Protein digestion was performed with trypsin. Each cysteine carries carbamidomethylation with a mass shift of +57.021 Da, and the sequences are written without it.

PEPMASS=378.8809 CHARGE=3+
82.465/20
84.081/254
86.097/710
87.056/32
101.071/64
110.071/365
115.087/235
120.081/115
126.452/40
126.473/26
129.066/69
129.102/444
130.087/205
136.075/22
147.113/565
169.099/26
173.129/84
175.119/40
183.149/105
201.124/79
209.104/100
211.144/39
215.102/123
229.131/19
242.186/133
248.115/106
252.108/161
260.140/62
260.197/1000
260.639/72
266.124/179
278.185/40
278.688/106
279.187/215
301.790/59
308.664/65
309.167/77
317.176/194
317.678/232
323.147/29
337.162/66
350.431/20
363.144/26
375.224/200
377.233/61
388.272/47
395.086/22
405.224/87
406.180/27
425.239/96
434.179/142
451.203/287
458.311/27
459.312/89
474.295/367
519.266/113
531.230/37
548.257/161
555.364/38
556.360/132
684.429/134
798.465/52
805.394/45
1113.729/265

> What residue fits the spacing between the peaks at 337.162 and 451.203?
For a gap of 114.041, the match is asparagine (N), with residue mass 114.043.

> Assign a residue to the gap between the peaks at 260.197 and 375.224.
The match is aspartate (D): gap 115.027, residue mass 115.027.

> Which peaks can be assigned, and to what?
[(260.197, "y2"), (86.097, "immonium L/I"), (147.113, "y1"), (129.102, "y1-H2O"), (474.295, "y4"), (110.071, "immonium H"), (451.203, "b5"), (84.081, "immonium K-NH3"), (130.087, "y1-NH3"), (375.224, "y3"), (266.124, "int GAH"), (548.257, "b6"), (252.108, "int HN"), (434.179, "b5-NH3"), (684.429, "y6"), (242.186, "y2-H2O"), (215.102, "int VD"), (183.149, "int PI-CO"), (209.104, "int AH"), (425.239, "int PIVD"), (309.167, "a4"), (129.066, "b2"), (337.162, "b4"), (101.071, "a2"), (798.465, "y7"), (211.144, "int PI"), (531.230, "b6-NH3"), (87.056, "immonium N"), (323.147, "int AHN")]

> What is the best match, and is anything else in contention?
AGAHNPIVDLK (probable)